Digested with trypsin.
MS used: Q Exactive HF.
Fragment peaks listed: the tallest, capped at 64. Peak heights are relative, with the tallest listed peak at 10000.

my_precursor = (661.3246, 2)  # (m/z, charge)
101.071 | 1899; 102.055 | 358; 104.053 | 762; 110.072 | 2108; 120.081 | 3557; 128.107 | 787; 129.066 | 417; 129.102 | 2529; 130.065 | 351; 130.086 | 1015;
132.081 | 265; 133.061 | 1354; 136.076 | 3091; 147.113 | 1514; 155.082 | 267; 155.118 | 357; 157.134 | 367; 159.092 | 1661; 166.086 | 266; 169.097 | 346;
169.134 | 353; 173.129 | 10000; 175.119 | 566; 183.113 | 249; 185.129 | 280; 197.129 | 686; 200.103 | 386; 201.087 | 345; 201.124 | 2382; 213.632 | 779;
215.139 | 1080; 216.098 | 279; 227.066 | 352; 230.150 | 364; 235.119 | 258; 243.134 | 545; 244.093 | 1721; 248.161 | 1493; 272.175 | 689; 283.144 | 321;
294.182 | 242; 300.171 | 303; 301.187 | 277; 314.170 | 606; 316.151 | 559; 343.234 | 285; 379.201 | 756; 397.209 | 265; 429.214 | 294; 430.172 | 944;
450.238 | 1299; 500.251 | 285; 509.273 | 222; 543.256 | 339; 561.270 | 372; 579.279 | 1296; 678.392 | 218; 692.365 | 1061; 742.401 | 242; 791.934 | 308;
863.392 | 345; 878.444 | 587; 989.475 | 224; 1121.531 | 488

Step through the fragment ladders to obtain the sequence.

The precursor at m/z 661.3246, charge 2+, has a neutral mass of 1320.635 Da.

Take water plus a proton (19.018) as the start and read the y series from the C-terminus:
y1 147.113: +128.095 = K
y2 248.161: +101.048 = T
y3 379.201: +131.040 = M
y4 450.238: +71.037 = A
y5 579.279: +129.041 = E
y6 692.365: +113.086 = L/I
y7 878.444: +186.079 = W
y9 1121.531: +243.087 = tentatively D + Q, or E + N, or G + W, order unknown
Taking the last y ion from MH+ leaves 200.11 = tentatively L/I + S, or T + V, order unknown

b ions, from the N-terminus, starting at a proton (1.007):
b2 201.124: +200.117 = tentatively L/I + S, or T + V, order unknown
b3 316.151: +115.027 = D

b 316.151 plus y 878.444 differs from the neutral mass plus two protons by 128.05 = Q

The steps fix <gap 200.117>DQWLEAMTK, where a mass stands for residues that they leave open. L stands for leucine or isoleucine, which have the same mass.

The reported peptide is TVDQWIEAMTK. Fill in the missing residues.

200.117 Da is TV, whose residues add up to 200.116.
Total: 1320.638 Da calculated, 1320.635 Da from the precursor.

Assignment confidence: firm
Ions assigned: y1 = 147.113, y2 = 248.161, y3 = 379.201, y4 = 450.238, y5 = 579.279, y6 = 692.365, y7 = 878.444, y9 = 1121.531, y9++ = 561.270, b2 = 201.124, b3 = 316.151, y1-H2O = 129.102, y1-NH3 = 130.086, y2-H2O = 230.150, y8-NH3 = 989.475, b2-H2O = 183.113, a2 = 173.129, internal-EA = 201.087, internal-IE-CO = 215.139, internal-DQ-CO = 216.098, internal-IE = 243.134, internal-DQ = 244.093, internal-WI-CO = 272.175, internal-WI = 300.171, internal-IEA = 314.170, internal-WIE = 429.214, internal-DQW = 430.172, internal-WIEA = 500.251, internal-DQWI = 543.256, immonium Q = 101.071, immonium E = 102.055, immonium M = 104.053, immonium W = 159.092